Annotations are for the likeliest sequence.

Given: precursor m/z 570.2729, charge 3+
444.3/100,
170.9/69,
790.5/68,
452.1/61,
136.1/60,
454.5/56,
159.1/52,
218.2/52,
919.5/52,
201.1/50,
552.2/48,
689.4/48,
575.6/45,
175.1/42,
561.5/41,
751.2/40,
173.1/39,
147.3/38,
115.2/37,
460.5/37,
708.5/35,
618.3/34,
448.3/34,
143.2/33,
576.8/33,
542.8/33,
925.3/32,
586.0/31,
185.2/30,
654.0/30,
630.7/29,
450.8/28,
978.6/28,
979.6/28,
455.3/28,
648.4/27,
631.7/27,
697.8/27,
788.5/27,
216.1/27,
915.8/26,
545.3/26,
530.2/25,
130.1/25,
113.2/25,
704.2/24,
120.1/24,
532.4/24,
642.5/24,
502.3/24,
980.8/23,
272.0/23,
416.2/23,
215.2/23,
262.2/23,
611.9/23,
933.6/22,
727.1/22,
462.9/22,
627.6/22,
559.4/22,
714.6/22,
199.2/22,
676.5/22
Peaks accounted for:
y1	147.3
y2	218.2
y4	444.3
y6	689.4
y7	790.5
y9	978.6
y13^2+	727.1
b2	143.2
b6	618.3
b8	788.5
b9	919.5
b9^2+	460.5
y1-17	130.1
a2	115.2
immonium F	120.1
Ranking:
1) AANFDVIGMTNMPEAK	0.99
Theoretical neutral mass: 1707.7960 Da | Precursor mass error: +0.5 ppm | Intensity explained: 28% | From protein: S-methyl-5'-thioadenosine phosphorylase (mtnP, A0AAX3WB10) | Neutral mass: 1707.797 Da | Residues whose order the peaks leave open: F4-V6, N11-M12, P13-E14

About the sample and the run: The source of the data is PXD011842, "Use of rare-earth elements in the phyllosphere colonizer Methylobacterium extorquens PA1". The material is from Methylorubrum extorquens PA1. The proteins underwent trypsin digestion. The fragmentation method was HCD, and the measurements were made on Orbitrap Fusion. The fragment scans are low resolution (about ±0.5 m/z).